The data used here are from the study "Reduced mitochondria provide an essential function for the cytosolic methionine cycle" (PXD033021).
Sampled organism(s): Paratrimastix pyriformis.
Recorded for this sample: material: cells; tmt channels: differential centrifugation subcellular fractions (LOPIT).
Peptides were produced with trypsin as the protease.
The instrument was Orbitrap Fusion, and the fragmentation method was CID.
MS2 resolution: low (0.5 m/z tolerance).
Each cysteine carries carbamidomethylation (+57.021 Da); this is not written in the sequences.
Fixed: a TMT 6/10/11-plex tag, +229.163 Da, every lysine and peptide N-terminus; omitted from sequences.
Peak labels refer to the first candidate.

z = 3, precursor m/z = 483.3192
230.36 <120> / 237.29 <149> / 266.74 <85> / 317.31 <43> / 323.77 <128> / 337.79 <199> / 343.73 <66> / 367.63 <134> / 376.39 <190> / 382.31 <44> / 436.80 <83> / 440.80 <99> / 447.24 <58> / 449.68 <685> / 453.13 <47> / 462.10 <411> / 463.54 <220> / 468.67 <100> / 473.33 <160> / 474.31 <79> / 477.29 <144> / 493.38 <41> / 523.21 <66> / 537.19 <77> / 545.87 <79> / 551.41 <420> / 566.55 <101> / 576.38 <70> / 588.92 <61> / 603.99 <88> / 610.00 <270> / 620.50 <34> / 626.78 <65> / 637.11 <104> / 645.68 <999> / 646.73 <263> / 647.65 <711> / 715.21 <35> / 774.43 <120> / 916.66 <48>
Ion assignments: 317.31: b1 | 337.79: b2^2+ | 376.39: y1 | 436.80: b4^2+ | 463.54: y2 | 493.38: b5^2+ | 537.19: b6^2+ | 566.55: y6^2+ | 576.38: y3 | 774.43: y5
Likeliest peptide: SKPTISK (highly likely)
Modifications: only the fixed ones
Elemental formula: C57[13C]12H121N12[15N]3O17
Matched intensity: 17%
Cleavages seen: 5 of 6
From protein: Translocon-associated protein subunit beta (PAPYR_460, A0ABQ8UXJ0)
Location: 198-204
Neutral mass: 1446.936 Da
Order taken from the database: P3-T4